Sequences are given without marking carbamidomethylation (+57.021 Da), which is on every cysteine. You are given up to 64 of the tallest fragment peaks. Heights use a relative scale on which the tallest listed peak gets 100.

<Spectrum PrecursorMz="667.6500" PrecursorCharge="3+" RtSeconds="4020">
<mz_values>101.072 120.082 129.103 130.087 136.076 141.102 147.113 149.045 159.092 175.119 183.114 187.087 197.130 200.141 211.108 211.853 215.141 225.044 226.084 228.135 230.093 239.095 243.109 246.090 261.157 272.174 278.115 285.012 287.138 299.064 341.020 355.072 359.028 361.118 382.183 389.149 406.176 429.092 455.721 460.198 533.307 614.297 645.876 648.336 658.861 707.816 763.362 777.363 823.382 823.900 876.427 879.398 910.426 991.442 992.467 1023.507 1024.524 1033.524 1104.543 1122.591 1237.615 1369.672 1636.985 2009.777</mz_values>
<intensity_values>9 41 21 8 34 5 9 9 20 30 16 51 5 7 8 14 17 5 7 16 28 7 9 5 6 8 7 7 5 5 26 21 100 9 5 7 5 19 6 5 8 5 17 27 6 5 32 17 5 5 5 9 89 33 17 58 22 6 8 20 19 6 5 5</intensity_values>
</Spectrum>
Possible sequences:
* INQYNMDVIFDDETKR (confident, 99%)
Mods: none
Theoretical neutral mass: 1999.9309 Da
Share of listed intensity explained: 41%
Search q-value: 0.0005
Protein's organism: Clostridioides difficile
Measured neutral mass: 1999.928 Da
Order not shown by the fragments: I1-N2, Y4-M6, E13-K15
Peak assignments:
910.426 → y7
1023.507 → y8
120.082 → imm F
136.076 → imm Y
763.362 → y6
175.119 → y1
648.336 → y5
1122.591 → y9
1237.615 → y10
228.135 → b2
361.118 → NMD internal
101.072 → imm Q
533.307 → y4
211.108 → b2-NH3
200.141 → a2
455.721 → y7 2+
382.183 → y6 2+
823.382 → y13 2+
406.176 → NQY internal

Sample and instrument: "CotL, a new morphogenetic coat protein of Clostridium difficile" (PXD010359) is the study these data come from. Taxon: Clostridioides difficile 630. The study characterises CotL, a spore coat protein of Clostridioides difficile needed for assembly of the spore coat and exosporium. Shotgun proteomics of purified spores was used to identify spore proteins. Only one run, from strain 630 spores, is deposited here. The sample: strain: 630; material: spores; extract: total spore proteins, urea 8 M. For digestion, trypsin was used. Spectra from Q Exactive HF, fragmentation method HCD.